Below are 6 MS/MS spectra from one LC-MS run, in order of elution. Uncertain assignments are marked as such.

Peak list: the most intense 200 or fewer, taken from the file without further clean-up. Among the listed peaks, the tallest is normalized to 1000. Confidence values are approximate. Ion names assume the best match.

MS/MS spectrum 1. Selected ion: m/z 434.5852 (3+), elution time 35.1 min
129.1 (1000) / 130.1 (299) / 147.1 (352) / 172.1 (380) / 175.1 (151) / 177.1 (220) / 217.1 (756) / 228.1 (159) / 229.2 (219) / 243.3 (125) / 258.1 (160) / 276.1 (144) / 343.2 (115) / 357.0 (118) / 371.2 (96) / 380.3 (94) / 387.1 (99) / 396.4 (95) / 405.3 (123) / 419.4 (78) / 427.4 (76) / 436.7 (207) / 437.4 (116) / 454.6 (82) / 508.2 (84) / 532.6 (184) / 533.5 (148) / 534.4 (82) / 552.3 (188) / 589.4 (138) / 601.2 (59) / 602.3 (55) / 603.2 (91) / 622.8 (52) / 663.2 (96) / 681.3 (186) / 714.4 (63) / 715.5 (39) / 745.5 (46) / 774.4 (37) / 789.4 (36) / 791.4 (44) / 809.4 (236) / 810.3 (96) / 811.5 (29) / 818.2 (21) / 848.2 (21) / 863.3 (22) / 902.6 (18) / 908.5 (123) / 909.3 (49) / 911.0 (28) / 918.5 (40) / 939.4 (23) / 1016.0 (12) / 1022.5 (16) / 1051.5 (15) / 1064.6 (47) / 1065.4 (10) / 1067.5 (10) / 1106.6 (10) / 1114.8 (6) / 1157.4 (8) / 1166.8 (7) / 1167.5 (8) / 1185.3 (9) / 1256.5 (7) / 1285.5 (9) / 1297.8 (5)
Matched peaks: nothing assigned
Likeliest peptide: no reliable match

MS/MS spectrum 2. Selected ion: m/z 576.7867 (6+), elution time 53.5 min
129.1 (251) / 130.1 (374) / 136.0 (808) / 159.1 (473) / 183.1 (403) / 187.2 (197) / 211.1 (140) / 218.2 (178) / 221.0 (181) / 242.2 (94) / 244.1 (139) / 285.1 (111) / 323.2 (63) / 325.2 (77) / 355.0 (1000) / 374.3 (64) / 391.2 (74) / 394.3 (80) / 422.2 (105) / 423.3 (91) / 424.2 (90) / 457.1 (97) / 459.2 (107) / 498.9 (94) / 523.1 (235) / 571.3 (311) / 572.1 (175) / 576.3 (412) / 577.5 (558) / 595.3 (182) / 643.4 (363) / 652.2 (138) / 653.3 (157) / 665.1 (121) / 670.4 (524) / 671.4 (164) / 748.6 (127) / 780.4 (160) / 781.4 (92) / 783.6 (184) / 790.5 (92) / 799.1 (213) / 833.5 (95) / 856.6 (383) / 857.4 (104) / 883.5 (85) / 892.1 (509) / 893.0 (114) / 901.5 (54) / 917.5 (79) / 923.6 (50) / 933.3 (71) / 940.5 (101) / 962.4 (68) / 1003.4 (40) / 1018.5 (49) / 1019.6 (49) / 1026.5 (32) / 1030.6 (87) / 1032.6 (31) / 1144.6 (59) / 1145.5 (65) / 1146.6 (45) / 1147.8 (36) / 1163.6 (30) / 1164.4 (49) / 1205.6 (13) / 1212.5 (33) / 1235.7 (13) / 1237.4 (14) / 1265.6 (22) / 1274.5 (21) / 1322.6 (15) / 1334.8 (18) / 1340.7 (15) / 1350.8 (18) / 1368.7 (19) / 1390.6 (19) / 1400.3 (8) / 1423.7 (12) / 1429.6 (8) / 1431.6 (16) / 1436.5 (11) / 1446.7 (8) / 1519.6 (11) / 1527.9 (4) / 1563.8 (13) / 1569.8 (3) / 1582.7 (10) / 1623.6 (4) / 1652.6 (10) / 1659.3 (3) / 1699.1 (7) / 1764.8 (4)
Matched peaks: nothing assigned
Likeliest peptide: unassigned

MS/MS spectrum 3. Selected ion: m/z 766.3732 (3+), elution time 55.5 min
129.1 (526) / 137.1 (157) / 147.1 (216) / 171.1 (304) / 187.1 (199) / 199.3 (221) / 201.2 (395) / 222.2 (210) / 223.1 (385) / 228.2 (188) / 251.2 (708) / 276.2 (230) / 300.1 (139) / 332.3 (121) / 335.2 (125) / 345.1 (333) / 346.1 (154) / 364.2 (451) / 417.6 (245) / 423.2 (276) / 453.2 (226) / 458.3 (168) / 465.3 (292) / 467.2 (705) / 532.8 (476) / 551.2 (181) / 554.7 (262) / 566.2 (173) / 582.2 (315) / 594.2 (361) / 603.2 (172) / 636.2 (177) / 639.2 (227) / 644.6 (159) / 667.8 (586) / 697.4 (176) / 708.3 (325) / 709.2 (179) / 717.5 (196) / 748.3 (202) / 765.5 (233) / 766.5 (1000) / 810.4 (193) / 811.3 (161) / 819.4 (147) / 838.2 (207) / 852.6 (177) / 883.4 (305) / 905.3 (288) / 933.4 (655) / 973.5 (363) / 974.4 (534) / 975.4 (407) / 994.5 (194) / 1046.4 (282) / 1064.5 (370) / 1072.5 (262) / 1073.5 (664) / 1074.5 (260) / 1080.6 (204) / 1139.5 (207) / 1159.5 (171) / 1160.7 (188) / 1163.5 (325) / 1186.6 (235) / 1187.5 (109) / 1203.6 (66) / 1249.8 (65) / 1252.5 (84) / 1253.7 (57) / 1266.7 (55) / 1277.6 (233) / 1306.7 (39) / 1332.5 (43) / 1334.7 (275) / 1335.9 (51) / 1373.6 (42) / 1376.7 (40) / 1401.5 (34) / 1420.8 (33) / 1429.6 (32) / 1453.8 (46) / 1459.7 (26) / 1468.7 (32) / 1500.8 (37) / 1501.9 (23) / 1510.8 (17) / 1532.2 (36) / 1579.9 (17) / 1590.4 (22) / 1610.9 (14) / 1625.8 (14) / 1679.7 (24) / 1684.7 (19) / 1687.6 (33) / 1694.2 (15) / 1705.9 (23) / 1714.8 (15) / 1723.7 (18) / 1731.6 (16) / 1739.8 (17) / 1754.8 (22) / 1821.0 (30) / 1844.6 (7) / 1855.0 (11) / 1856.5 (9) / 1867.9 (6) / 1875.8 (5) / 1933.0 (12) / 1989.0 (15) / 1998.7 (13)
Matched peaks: nothing assigned
Likeliest peptide: unassigned

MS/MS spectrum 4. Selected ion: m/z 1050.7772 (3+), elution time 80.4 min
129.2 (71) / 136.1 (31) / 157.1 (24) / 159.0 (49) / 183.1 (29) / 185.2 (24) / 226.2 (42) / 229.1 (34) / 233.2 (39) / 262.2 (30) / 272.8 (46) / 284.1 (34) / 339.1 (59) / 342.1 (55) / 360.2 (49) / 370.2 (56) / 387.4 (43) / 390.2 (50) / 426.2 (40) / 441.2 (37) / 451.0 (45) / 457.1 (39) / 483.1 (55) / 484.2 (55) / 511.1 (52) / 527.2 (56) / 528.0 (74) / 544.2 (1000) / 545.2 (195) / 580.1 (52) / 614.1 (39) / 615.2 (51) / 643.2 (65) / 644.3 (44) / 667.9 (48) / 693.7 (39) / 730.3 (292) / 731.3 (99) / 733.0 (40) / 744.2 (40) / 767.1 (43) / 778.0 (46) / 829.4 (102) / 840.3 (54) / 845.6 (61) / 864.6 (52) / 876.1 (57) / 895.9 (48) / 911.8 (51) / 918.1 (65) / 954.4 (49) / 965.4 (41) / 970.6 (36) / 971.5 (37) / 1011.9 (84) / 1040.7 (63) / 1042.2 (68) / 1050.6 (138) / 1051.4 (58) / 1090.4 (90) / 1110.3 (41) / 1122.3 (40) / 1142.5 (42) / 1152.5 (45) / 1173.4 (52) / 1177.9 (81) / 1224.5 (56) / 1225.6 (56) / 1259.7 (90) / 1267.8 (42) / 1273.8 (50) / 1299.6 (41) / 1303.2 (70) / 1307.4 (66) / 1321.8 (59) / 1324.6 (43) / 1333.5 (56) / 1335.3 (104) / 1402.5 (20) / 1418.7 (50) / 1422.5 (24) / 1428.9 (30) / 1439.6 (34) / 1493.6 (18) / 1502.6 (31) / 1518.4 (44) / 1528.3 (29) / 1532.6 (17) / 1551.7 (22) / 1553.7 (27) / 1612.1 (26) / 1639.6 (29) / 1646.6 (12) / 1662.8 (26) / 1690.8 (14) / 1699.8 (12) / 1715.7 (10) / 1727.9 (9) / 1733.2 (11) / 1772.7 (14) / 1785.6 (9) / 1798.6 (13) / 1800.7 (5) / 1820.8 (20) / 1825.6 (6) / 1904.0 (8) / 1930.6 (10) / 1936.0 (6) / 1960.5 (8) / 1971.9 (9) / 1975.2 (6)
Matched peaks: nothing assigned
Likeliest peptide: no peptide assigned

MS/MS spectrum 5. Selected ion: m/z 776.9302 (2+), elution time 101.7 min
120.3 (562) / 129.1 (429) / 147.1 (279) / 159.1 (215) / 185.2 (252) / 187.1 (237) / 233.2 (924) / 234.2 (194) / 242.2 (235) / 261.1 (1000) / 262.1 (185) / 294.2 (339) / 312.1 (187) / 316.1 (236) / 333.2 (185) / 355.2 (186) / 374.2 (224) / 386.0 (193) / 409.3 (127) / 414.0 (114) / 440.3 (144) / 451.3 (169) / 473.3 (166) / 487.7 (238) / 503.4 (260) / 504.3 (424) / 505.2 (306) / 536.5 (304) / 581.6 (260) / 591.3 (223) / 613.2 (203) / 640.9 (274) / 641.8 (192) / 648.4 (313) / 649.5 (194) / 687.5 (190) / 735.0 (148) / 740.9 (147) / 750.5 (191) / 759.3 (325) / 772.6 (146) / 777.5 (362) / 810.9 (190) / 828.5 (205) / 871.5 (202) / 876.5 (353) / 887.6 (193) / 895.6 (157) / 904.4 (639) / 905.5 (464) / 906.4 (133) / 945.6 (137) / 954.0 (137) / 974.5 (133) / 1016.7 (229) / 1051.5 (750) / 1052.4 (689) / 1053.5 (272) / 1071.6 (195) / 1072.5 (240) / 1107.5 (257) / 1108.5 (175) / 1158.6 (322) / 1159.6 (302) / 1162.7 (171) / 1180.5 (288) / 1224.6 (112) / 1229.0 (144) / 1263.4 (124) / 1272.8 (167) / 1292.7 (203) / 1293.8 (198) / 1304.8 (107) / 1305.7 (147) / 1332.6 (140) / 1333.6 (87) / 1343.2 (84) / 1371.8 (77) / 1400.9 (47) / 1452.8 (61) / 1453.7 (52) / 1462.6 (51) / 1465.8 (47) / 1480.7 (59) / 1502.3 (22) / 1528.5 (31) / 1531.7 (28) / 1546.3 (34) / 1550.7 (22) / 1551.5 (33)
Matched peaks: nothing assigned
Likeliest peptide: unassigned

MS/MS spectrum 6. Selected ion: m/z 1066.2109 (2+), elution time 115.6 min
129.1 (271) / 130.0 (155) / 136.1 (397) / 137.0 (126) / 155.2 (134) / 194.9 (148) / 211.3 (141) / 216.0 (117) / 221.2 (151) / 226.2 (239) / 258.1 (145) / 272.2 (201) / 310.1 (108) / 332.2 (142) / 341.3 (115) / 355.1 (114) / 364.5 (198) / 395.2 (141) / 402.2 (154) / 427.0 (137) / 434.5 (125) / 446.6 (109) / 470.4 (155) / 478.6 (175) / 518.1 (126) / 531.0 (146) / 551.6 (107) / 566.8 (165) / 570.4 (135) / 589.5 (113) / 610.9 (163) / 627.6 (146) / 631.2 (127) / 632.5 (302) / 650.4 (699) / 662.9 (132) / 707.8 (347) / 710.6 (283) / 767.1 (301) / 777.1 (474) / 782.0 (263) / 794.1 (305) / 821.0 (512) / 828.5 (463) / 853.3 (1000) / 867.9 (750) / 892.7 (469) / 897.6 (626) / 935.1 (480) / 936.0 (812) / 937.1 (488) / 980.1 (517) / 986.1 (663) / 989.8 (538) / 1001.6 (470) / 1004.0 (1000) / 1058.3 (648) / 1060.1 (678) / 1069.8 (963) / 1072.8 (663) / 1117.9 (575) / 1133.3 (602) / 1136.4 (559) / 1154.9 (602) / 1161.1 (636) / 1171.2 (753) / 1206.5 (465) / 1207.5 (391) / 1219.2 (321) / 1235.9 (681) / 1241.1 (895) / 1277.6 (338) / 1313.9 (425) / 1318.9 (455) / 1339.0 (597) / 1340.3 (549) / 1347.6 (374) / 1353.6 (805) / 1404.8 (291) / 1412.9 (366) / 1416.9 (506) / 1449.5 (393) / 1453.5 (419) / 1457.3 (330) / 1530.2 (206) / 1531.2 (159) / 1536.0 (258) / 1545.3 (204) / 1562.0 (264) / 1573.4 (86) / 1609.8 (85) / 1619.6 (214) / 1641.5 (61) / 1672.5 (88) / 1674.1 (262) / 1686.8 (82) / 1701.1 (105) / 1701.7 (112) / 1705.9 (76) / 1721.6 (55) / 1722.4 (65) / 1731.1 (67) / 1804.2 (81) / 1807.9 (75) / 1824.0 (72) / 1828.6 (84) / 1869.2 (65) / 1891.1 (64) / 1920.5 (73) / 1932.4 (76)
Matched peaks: nothing assigned
Likeliest peptide: no peptide assigned

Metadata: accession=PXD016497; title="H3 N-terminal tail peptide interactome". The biological source of the sample is Xenopus laevis. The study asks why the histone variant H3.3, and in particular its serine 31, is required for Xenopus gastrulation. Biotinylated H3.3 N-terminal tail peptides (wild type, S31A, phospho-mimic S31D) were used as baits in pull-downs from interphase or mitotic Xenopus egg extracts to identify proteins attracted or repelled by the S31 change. The sample: material: egg extract; extract: biotinylated H3.3 N-terminal tail peptide pull-down, streptavidin beads. The proteins had been digested by trypsin. The mass spectrometer used was Orbitrap Fusion, with HCD as the fragmentation method. Low-resolution MS/MS; allow 0.5 m/z on fragment masses.